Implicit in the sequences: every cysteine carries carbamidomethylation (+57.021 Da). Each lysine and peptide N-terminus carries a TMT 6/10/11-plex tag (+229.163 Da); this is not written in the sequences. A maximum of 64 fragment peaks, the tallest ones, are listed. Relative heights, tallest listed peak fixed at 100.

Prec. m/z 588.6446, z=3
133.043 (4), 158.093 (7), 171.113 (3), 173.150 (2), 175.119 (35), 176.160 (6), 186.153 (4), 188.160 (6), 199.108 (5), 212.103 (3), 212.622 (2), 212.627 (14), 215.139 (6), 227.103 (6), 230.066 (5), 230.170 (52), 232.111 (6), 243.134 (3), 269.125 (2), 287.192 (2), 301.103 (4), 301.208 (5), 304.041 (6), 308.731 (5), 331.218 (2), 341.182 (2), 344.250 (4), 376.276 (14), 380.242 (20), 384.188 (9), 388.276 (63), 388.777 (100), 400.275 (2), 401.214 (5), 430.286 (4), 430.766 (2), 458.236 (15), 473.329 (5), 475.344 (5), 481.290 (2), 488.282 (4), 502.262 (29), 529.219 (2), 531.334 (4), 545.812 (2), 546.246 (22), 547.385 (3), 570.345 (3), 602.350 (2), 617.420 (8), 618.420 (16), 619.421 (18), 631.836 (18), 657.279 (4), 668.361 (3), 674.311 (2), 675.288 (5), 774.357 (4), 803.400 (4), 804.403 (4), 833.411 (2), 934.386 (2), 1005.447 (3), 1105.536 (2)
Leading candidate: GKDTTEGDTPER (prob. 0.99)
Mods: only the fixed ones
Elemental formula: C67[13C]8H124N18[15N]2O28
Calculated monoisotopic mass: 1762.9103 Da
Share of listed intensity explained: 31%
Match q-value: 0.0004
Protein: Bile salt export pump (Abcb11, Q9QY30)
Protein positions: 671-682
Observed mass: 1762.912 Da
Stretches of unproven order: K2-D3, G7-D8, P10-E11
Assigned peaks:
175.12  y1
401.21  y3
502.26  y4
674.31  y6
1005.45  y9
287.19  b1
380.24  b3++
430.77  b4++
481.29  b5++
545.81  b6++
631.84  b8++
158.09  y1-NH3
384.19  y3-NH3
657.28  y6-NH3
230.17  tag ion

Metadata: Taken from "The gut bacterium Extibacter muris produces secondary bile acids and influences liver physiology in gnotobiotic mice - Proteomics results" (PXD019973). In terms of species, the sample is from Mus musculus. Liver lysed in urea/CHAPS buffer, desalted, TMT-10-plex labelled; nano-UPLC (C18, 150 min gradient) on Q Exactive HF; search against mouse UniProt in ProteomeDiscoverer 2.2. Sample details: material: liver. The proteins had been digested by trypsin. Instrument: Q Exactive HF.